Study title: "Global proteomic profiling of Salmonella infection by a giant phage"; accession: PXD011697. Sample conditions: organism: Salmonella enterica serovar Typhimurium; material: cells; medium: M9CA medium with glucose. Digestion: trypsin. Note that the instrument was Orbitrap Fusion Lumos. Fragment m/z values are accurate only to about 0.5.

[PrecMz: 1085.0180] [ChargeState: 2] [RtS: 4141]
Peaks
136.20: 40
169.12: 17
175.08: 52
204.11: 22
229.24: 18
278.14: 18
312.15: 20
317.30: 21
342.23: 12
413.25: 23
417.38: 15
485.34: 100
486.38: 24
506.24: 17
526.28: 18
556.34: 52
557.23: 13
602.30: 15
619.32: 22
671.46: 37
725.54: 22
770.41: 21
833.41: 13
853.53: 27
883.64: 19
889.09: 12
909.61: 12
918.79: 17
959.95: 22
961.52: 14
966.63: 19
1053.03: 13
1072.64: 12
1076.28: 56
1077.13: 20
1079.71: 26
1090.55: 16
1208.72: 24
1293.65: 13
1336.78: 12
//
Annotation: 204.11 = y2 +GK | 317.30 = y3 +L | 485.34 = y5 +PA | 556.34 = y6 +A | 671.46 = y7 +D | 770.41 = y8 +V | 883.64 = y9 +L | 1293.65 = y12 +SC(cam)Y | 278.14 = b2 +YN | 506.24 = b4 +NN | 619.32 = b5 +L | 602.30 = b5-NH3 | 1076.28 = prec-H2O++ | 486.38 = y5 isotope | 557.23 = y6 isotope
Match: YNNNLQESC(cam)YLVDAPALGK
Confidence: secure
Modified residues: carbamidomethylation on C9; Theoretical neutral mass: 2168.0208 Da; Mass error: +0.3 ppm; Intensity explained: 48%; Bond coverage: 11 of 18; Residues whose order the peaks leave open: Y1-N2, Q6-E7, S8-Y10, P15-A16, G18-K19